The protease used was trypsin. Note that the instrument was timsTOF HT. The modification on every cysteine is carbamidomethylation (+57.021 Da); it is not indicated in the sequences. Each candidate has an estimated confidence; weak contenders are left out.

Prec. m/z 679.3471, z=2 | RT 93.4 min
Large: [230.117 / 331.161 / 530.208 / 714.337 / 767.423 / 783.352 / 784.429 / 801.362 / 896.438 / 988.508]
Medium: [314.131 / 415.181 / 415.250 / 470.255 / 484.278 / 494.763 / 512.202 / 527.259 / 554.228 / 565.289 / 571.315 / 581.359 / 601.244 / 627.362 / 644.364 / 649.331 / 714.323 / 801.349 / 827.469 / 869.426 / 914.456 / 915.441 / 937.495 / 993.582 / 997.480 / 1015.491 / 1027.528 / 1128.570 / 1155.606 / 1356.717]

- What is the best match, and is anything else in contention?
  DDIGEALSLLTPN
ID confidence: very high, 99%

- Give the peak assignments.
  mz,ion
230.117,y2
314.131,y3-NH3
331.161,y3
415.181,internal-DIGE
512.202,b5-H2O
530.208,b5
601.244,b6
644.364,y6
714.337,b7
783.352,b8-H2O
801.362,b8
896.438,b9-H2O
914.456,b9
1027.528,b10
1128.570,b11

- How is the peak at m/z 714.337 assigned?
  m/z 714.337 is assigned as b7, that is, the first 7 residues (DDIGEAL), charge 1+.

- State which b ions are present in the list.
  b5, b6, b7, b8, b9, b10 and b11.

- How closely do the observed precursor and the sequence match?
  Theoretical m/z = 679.3459, thus error = +1.7 ppm.